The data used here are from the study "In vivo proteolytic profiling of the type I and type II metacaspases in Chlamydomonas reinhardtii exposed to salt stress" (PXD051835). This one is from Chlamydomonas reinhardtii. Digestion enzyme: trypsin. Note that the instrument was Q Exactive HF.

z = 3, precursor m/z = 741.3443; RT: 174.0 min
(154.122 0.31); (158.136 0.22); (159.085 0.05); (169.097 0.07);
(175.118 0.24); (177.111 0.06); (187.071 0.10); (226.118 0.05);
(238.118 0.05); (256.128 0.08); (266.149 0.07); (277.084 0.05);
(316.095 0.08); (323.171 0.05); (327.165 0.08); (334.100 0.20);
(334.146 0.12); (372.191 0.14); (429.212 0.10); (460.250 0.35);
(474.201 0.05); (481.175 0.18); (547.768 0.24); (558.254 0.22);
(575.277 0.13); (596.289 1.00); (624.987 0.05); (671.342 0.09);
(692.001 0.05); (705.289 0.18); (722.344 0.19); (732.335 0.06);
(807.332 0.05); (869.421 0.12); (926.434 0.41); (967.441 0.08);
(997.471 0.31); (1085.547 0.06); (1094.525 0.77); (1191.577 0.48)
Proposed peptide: [Gln->pyro-Glu]-QLFGEM[Oxidation]PSAAPPAGFFDGVER [0.99]
Elemental formula: C101H144N24O31S
Precursor mass error: -1.8 ppm
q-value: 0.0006
Residues the ladder does not order: Q1-F3, P7-A10, G18-E20
Peak annotations: {"596.289": "y11++", "1094.525": "y10", "1191.577": "y11", "926.434": "y8", "460.250": "y4", "997.471": "y9", "175.118": "y1", "547.768": "y10++", "558.254": "b5", "722.344": "y6", "481.175": "int FGEM[Oxidation]", "705.289": "b6", "372.191": "b3", "575.277": "y5", "869.421": "y7", "187.071": "int GE", "429.212": "b4", "327.165": "int PSAA", "256.128": "int PSA", "266.149": "int APP", "169.097": "int AP", "238.118": "int PSA-H2O", "277.084": "int EM[Oxidation]", "226.118": "int PAG", "323.171": "int PPAG"}